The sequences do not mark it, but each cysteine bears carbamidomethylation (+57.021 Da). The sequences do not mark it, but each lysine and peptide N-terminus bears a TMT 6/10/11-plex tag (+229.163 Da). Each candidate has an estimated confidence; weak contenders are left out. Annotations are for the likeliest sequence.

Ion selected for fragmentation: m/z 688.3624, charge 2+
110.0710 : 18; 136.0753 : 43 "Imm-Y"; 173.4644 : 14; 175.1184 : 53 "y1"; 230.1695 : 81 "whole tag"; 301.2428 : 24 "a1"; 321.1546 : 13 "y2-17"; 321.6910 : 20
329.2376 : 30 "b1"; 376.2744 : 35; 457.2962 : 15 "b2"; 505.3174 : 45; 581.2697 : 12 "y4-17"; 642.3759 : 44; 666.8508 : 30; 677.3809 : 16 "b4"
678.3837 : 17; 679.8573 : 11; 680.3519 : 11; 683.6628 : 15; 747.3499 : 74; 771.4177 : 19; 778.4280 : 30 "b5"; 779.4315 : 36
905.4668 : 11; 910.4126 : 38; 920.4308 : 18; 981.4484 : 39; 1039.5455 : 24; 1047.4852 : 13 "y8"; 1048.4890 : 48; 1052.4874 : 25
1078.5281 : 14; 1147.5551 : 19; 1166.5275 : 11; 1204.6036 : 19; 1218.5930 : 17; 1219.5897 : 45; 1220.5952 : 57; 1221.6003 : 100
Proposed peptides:
#1 VQGYTPYYR (prob. 99%)
Mods: only the fixed ones | Error: -2.4 ppm | Intensity explained: 27% | Bonds covered: 5 of 8 | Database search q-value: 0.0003 | Protein match: Serine-type peptidase-like protein (CTHT_0045610, G0S9E9) | Location: 294-302 | Measured neutral mass: 1374.710 Da

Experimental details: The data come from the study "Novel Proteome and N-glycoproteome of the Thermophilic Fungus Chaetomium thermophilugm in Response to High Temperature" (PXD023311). The sample comes from Thermochaetoides thermophila. Experimental condition: strain: CGMCC 3.17990; material: mycelium; medium: CCM medium; time: 3 days growth; temperature: 30, 50 and 55 °C mixed in one TMT set; fraction: 4. Digestion enzyme: trypsin. Fragmentation: HCD; instrument: Q Exactive Plus.